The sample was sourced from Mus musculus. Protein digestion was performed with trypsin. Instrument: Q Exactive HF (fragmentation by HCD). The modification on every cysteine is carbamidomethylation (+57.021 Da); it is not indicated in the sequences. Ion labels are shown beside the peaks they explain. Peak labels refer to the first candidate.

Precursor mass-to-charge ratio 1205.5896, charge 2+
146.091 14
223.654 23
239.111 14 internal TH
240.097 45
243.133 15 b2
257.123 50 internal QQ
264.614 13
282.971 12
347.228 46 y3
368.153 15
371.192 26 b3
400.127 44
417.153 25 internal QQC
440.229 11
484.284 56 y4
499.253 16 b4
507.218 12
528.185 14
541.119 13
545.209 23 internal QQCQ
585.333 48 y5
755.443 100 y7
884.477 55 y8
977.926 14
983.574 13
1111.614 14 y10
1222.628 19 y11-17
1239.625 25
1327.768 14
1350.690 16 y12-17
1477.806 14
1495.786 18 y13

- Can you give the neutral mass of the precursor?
  2409.165 Da [(m/z − 1.00728) × 2].

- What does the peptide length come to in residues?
  It contains 20 residues.

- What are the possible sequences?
  LEQQCQQQQQQVEGLTHSLK
Probability correct: 0.99

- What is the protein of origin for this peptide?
  Nuclear mitotic apparatus protein 1 (Numa1, E9Q7G0), residues 1128 to 1147.